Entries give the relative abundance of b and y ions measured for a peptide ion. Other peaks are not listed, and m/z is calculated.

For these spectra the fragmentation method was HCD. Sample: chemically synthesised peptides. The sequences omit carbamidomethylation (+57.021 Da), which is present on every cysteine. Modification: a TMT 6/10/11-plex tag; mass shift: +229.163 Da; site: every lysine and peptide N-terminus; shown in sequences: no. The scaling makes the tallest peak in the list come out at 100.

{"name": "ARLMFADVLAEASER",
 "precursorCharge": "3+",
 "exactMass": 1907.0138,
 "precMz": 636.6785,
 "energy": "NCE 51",
 "mz_values": [175.119, 229.158, 285.700, 301.207, 304.162, 351.220, 391.194, 424.754, 457.308, 460.273, 462.231, 517.786, 567.321, 570.393, 591.273, 623.863, 662.310, 701.433, 775.394, 848.501, 874.463, 919.539, 989.490, 1034.565, 1133.634],
 "intensity_values": [55, 24, 3, 10, 6, 6, 7, 7, 5, 9, 24, 100, 10, 2, 7, 3, 16, 2, 7, 3, 5, 2, 1, 17, 2],
 "assignment": ["y1", "b2²⁺", "b3²⁺", "b1", "y2", "b4²⁺", "y3", "b5²⁺", "b2", "b6²⁺", "y4", "b7²⁺", "b8²⁺", "b3", "y5", "b9²⁺", "y6", "b4", "y7", "b5", "y8", "b6", "y9", "b7", "b8"]}

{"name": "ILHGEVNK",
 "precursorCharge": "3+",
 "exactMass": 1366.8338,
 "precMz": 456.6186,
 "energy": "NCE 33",
 "mz_values": [245.663, 295.197, 297.202, 325.713, 343.254, 376.276, 390.234, 439.768, 456.338, 456.759, 490.319, 496.790, 513.301, 589.387, 593.397, 650.419, 718.430, 775.451, 779.461],
 "intensity_values": [1, 3, 59, 53, 19, 21, 100, 13, 74, 99, 74, 4, 1, 32, 12, 3, 6, 16, 6],
 "assignment": ["y2²⁺", "y3²⁺", "b3²⁺", "b4²⁺", "b1", "y1", "b5²⁺", "b6²⁺", "b2", "y6²⁺", "y2", "b7²⁺", "y7²⁺", "y3", "b3", "b4", "y4", "y5", "b5"]}

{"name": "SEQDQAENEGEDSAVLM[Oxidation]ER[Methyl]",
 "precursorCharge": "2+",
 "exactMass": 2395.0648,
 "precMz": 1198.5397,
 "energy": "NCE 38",
 "mz_values": [189.135, 317.202, 318.177, 446.245, 465.213, 574.303, 578.297, 677.365, 689.330, 817.389, 835.434, 888.426, 950.461, 1017.469, 1131.512, 1136.525, 1260.554, 1317.576, 1379.611, 1446.618, 1508.653, 1561.645, 1579.690, 1648.677, 1707.749, 1719.714, 1818.783, 1931.867],
 "intensity_values": [38, 18, 11, 34, 2, 20, 3, 1, 100, 37, 10, 27, 1, 31, 22, 4, 14, 4, 2, 6, 1, 14, 1, 3, 2, 5, 4, 2],
 "assignment": ["y1", "b1", "y2", "b2", "y3", "b3", "y4", "y5", "b4", "b5", "y7", "b6", "y8", "b7", "b8", "y10", "b9", "b10", "y12", "b11", "y13", "b12", "y14", "b13", "y15", "b14", "b15", "b16"]}

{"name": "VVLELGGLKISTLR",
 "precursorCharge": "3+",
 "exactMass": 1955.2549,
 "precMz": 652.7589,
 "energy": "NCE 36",
 "mz_values": [175.119, 288.203, 329.239, 389.251, 428.307, 473.816, 476.283, 530.358, 541.391, 558.869, 587.379, 589.367, 643.922, 670.434, 684.455, 708.443, 740.997, 764.985, 783.518, 784.513, 814.519, 835.037, 840.539, 891.579, 897.561, 946.625, 1010.645, 1116.730, 1173.752, 1286.836, 1415.878, 1528.962, 1628.031],
 "intensity_values": [78, 7, 67, 4, 43, 9, 13, 7, 28, 11, 24, 11, 74, 78, 52, 26, 26, 52, 20, 26, 100, 28, 9, 33, 15, 7, 4, 7, 20, 9, 7, 4, 2],
 "assignment": ["y1", "y2", "b1", "y3", "b2", "y6²⁺", "y4", "y7²⁺", "b3", "y8²⁺", "y9²⁺", "y5", "y10²⁺", "b4", "b9²⁺", "y11²⁺", "b10²⁺", "y12²⁺", "b5", "b11²⁺", "y13²⁺", "b12²⁺", "b6", "b13²⁺", "b7", "y6", "b8", "y8", "y9", "y10", "y11", "y12", "y13"]}

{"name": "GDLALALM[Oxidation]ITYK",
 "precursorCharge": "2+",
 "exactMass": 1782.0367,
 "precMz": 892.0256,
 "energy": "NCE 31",
 "mz_values": [287.192, 376.276, 402.219, 515.303, 539.339, 586.340, 640.387, 699.424, 753.471, 770.461, 883.545, 900.506, 1013.590, 1030.580, 1084.627, 1143.665, 1197.711, 1244.712, 1268.749, 1381.833, 1407.776],
 "intensity_values": [8, 67, 91, 37, 48, 81, 64, 86, 43, 89, 100, 28, 27, 29, 39, 22, 19, 10, 10, 22, 8],
 "assignment": ["b1", "y1", "b2", "b3", "y2", "b4", "y3", "b5", "y4", "b6", "b7", "y5", "y6", "b8", "y7", "b9", "y8", "b10", "y9", "y10", "b11"]}

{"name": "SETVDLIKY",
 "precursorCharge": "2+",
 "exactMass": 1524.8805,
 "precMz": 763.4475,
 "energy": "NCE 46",
 "mz_values": [317.202, 446.245, 539.339, 547.292, 646.361, 652.423, 761.388, 765.507, 874.472],
 "intensity_values": [22, 42, 21, 34, 10, 7, 100, 5, 11],
 "assignment": ["b1", "b2", "y2", "b3", "b4", "y3", "b5", "y4", "b6"]}

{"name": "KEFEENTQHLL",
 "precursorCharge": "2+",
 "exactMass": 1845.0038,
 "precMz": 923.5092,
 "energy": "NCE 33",
 "mz_values": [382.245, 510.303, 561.316, 587.428, 618.337, 668.861, 716.471, 732.890, 801.420, 857.962, 863.539, 992.582, 1121.624, 1235.667, 1336.715, 1464.773],
 "intensity_values": [25, 3, 4, 7, 5, 18, 6, 76, 100, 33, 2, 5, 6, 5, 7, 20],
 "assignment": ["y3", "y4", "b5²⁺", "b1", "b6²⁺", "b7²⁺", "b2", "b8²⁺", "b9²⁺", "b10²⁺", "b3", "b4", "b5", "b6", "b7", "b8"]}

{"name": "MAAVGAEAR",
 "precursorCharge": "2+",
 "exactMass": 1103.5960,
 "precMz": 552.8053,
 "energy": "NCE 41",
 "mz_values": [175.119, 246.156, 337.185, 361.211, 375.199, 432.248, 446.236, 503.285, 602.353, 659.375, 673.363, 730.412, 744.400, 859.455],
 "intensity_values": [86, 100, 1, 32, 3, 35, 4, 64, 30, 61, 13, 35, 28, 25],
 "assignment": ["y1", "y2", "y7²⁺", "b1", "y3", "b2", "y4", "b3", "b4", "b5", "y7", "b6", "y8", "b7"]}

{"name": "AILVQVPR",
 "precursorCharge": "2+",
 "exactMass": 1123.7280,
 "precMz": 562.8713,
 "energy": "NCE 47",
 "mz_values": [175.119, 272.172, 301.207, 356.229, 371.240, 414.291, 499.299, 527.375, 598.367, 626.444, 711.451, 754.502, 824.535, 853.571],
 "intensity_values": [25, 42, 48, 3, 9, 56, 7, 100, 7, 53, 9, 23, 8, 2],
 "assignment": ["y1", "y2", "b1", "y6²⁺", "y3", "b2", "y4", "b3", "y5", "b4", "y6", "b5", "y7", "b6"]}

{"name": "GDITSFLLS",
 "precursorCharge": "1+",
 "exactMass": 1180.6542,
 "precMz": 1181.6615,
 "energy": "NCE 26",
 "mz_values": [287.192, 402.219, 515.303, 616.350, 703.382, 850.451, 963.535, 1076.619],
 "intensity_values": [1, 14, 15, 20, 23, 53, 99, 100],
 "assignment": ["b1", "b2", "b3", "b4", "b5", "b6", "b7", "b8"]}

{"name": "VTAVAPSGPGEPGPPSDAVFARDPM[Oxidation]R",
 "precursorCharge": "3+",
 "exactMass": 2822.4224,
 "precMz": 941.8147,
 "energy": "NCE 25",
 "mz_values": [329.239, 419.207, 501.323, 539.777, 600.392, 671.429, 814.896, 1077.008, 1112.526, 1162.060, 1195.652, 1197.579, 1203.119, 1248.103, 1745.891],
 "intensity_values": [5, 49, 2, 24, 7, 15, 24, 12, 7, 2, 17, 5, 100, 10, 7],
 "assignment": ["b1", "y3", "b3", "y9²⁺", "b4", "b5", "y15²⁺", "y21²⁺", "y22²⁺", "y23²⁺", "b11", "y24²⁺", "b23²⁺", "y25²⁺", "b17"]}

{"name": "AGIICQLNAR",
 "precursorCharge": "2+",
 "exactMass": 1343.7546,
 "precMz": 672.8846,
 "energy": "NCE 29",
 "mz_values": [175.119, 246.156, 301.207, 358.229, 471.313, 584.397, 601.342, 744.428, 761.372, 872.486, 874.456, 985.570, 987.540, 1044.562, 1099.613, 1170.650],
 "intensity_values": [76, 13, 75, 35, 95, 100, 12, 21, 47, 75, 69, 64, 18, 99, 45, 42],
 "assignment": ["y1", "y2", "b1", "b2", "b3", "b4", "y5", "b5", "y6", "b6", "y7", "b7", "y8", "y9", "b8", "b9"]}

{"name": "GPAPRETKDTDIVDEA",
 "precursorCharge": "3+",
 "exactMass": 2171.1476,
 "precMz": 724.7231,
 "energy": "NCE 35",
 "mz_values": [219.098, 287.192, 334.124, 354.721, 419.243, 455.282, 705.909, 813.946, 870.488, 920.022, 943.489, 977.536],
 "intensity_values": [6, 29, 12, 18, 12, 53, 41, 100, 29, 18, 6, 24],
 "assignment": ["y2", "b1", "y3", "b5²⁺", "b6²⁺", "b3", "b9²⁺", "b11²⁺", "b12²⁺", "b13²⁺", "y15²⁺", "b14²⁺"]}